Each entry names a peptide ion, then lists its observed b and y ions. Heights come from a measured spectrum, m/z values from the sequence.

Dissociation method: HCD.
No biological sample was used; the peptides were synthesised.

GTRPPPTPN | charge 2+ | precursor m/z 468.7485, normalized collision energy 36
(230.114 100) "y2"
(315.178 48) "b3"
(707.383 36) "b7"
(255.145 15) "b5²⁺"
(133.061 7) "y1"
(412.230 5) "b4"
(303.672 4) "b6²⁺"
(525.267 4) "y5"
(206.619 4) "b4²⁺"
(354.195 2) "b7²⁺"
(606.336 2) "b6"

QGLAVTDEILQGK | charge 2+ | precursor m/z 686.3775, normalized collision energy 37
(299.171 100) "b3"
(445.277 84) "y4"
(186.087 75) "b2"
(903.478 72) "y8"
(332.193 67) "y3"
(204.134 64) "y2"
(1002.547 25) "y9"
(558.361 23) "y5"
(1073.584 22) "y10"
(802.430 22) "y7"
(687.404 20) "y6"
(370.208 19) "b4"
(147.113 16) "y1"
(452.243 12) "y8²⁺"
(1186.668 5) "y11"
(1243.689 3) "y12"
(469.277 3) "b5"
(927.478 2) "b9"
(814.394 2) "b8"
(1040.562 1) "b10"

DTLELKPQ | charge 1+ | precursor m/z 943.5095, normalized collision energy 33
(459.209 100) "b4"
(244.129 45) "y2"
(330.166 41) "b3"
(372.224 23) "y3"
(217.082 23) "b2"
(147.076 15) "y1"
(572.293 14) "b5"
(797.440 7) "b7"
(485.308 3) "y4"

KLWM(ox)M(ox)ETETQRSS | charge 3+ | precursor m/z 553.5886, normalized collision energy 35
(106.050 100) "y1"
(578.289 87) "y5"
(707.332 45) "y6"
(477.242 37) "y4"
(808.380 21) "y7"
(575.301 20) "b4"
(349.183 18) "y3"
(288.154 15) "b4²⁺"
(242.186 14) "b2"
(361.672 13) "b5²⁺"
(428.266 13) "b3"
(722.336 12) "b5"
(193.082 10) "y2"
(851.379 8) "b6"
(476.717 7) "b7²⁺"
(289.648 5) "y5²⁺"
(426.193 5) "b6²⁺"
(937.422 4) "y8"
(952.427 3) "b7"

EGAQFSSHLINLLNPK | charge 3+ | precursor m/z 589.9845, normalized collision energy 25
(691.893 100) "y12²⁺"
(618.359 76) "y11²⁺"
(698.420 35) "y6"
(574.843 17) "y10²⁺"
(755.922 14) "y13²⁺"
(244.166 13) "y2"
(531.327 11) "y9²⁺"
(471.293 11) "y4"
(811.504 10) "y7"
(358.208 8) "y3"
(791.441 8) "y14²⁺"
(584.377 8) "y5"
(819.952 8) "y15²⁺"
(924.588 6) "y8"
(187.071 5) "b2"
(258.108 3) "b3"
(386.167 2) "b4"
(349.713 2) "y6²⁺"
(479.225 2) "b9²⁺"
(422.683 1) "b8²⁺"
(147.113 1) "y1"
(592.788 1) "b11²⁺"
(844.358 1) "b8"
(649.330 1) "b12²⁺"
(957.442 1) "b9"
(292.692 1) "y5²⁺"
(533.235 1) "b5"
(462.797 1) "y8²⁺"
(406.255 1) "y7²⁺"
(1061.647 1) "y9"
(811.420 1) "b15²⁺"
(535.767 1) "b10²⁺"

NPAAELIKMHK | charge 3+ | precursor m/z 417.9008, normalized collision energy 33
(147.113 100) "y1"
(543.307 68) "y4"
(415.212 53) "y3"
(284.172 37) "y2"
(520.800 35) "y9²⁺"
(656.391 32) "y5"
(485.281 29) "y8²⁺"
(449.763 28) "y7²⁺"
(212.103 17) "b2"
(769.475 16) "y6"
(569.326 13) "y10²⁺"
(898.518 12) "y7"
(328.699 10) "y5²⁺"
(969.555 7) "y8"
(1040.592 6) "y9"
(283.140 6) "b3"
(354.177 5) "b4"
(208.110 3) "y3²⁺"

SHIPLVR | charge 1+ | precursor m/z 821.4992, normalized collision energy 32
(175.119 100) "y1"
(338.182 96) "b3"
(484.324 77) "y4"
(225.098 63) "b2"
(647.388 42) "b6"
(548.319 21) "b5"
(597.408 10) "y5"

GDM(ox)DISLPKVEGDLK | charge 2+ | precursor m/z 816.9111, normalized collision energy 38
(885.504 100) "y8"
(260.197 57) "y2"
(435.118 46) "b4"
(147.113 41) "y1"
(561.288 32) "y5"
(660.356 28) "y6"
(1085.620 28) "y10"
(320.091 27) "b3"
(432.245 19) "y4"
(998.588 11) "y9"
(788.451 9) "y7"
(443.256 6) "y8²⁺"
(173.056 6) "b2"
(1198.704 5) "y11"
(1313.731 5) "y12"
(548.202 5) "b5"
(635.234 3) "b6"
(375.224 2) "y3"

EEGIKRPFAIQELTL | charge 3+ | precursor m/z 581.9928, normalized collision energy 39
(132.102 100) "y1"
(233.150 92) "y2"
(1141.636 22) "b10"
(316.114 21) "b3"
(571.322 20) "b10²⁺"
(635.351 18) "b11²⁺"
(259.092 18) "b2"
(1028.552 16) "b9"
(699.872 14) "b12²⁺"
(514.780 13) "b9²⁺"
(1398.738 8) "b12"
(1269.695 7) "b11"
(957.515 4) "b8"
(429.198 3) "b4"
(603.335 2) "y5"
(479.261 2) "b8²⁺"
(346.234 1) "y3"

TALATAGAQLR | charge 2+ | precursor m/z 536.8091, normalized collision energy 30
(716.405 100) "y7"
(787.442 83) "y8"
(173.092 77) "b2"
(544.320 76) "y5"
(286.176 68) "b3"
(615.357 60) "y6"
(900.526 30) "y9"
(357.213 23) "b4"
(175.119 15) "y1"
(458.261 7) "b5"
(529.298 6) "b6"
(450.767 6) "y9²⁺"
(288.203 6) "y2"
(358.706 6) "y7²⁺"
(416.262 4) "y3"

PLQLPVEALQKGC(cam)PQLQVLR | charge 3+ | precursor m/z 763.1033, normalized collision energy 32
(339.203 100) "b3"
(918.512 61) "y16²⁺"
(211.144 37) "b2"
(1070.578 24) "y9"
(853.525 18) "y7"
(452.287 18) "b4"
(975.054 13) "y17²⁺"
(1198.672 12) "y10"
(175.119 10) "y1"
(1039.083 9) "y18²⁺"
(1326.731 8) "y11"
(820.451 8) "y14²⁺"
(755.930 7) "y13²⁺"
(599.840 5) "y10²⁺"
(1013.556 4) "y8"
(387.271 4) "y3"
(869.985 4) "y15²⁺"
(515.330 4) "y4"
(288.203 4) "y2"
(720.411 4) "y12²⁺"
(1439.815 4) "y12"
(427.266 3) "y7²⁺"
(628.414 3) "y5"

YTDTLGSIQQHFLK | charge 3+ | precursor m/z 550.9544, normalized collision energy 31
(1057.579 100) "y9"
(529.293 67) "y9²⁺"
(693.872 65) "y12²⁺"
(585.835 51) "y10²⁺"
(800.441 50) "y6"
(744.396 49) "y13²⁺"
(636.359 40) "y11²⁺"
(265.118 39) "b2"
(147.113 39) "y1"
(544.324 31) "y4"
(1000.557 27) "y8"
(407.265 27) "y3"
(672.383 27) "y5"
(913.525 26) "y7"
(260.197 20) "y2"
(1170.663 16) "y10"
(500.782 12) "y8²⁺"
(457.266 9) "y7²⁺"
(400.724 7) "y6²⁺"
(481.193 7) "b4"
(380.145 4) "b3"
(594.277 4) "b5"

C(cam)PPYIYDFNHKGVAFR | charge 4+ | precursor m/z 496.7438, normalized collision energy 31
(595.807 100) "y10²⁺"
(677.339 99) "y11²⁺"
(518.207 96) "b4"
(258.091 72) "b2"
(538.293 51) "y9²⁺"
(549.314 48) "y5"
(631.291 36) "b5"
(175.119 20) "y1"
(407.738 19) "y7²⁺"
(464.759 18) "y8²⁺"
(393.224 15) "y3"
(733.881 11) "y12²⁺"
(576.295 11) "y14³⁺"
(451.895 10) "y11³⁺"
(355.143 9) "b3"
(814.468 7) "y7"
(492.293 6) "y4"
(339.208 5) "y6²⁺"
(322.187 5) "y2"

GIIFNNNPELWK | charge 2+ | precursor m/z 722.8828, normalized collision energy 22
(637.830 100) "y10²⁺"
(284.197 87) "b3"
(1161.569 78) "y9"
(333.192 69) "y2"
(581.288 63) "y9²⁺"
(1014.500 60) "y8"
(672.372 57) "y5"
(147.113 40) "y1"
(171.113 31) "b2"
(900.457 29) "y7"
(786.414 22) "y6"
(446.276 18) "y3"
(431.265 16) "b4"
(1112.573 11) "b10"
(1274.653 10) "y10"
(773.394 10) "b7"
(1298.653 8) "b11"
(545.308 7) "b5"
(659.351 6) "b6"
(575.319 4) "y4"
(507.754 4) "y8²⁺"
(999.489 4) "b9"
(694.372 2) "y11²⁺"
(450.732 1) "y7²⁺"
(870.447 1) "b8"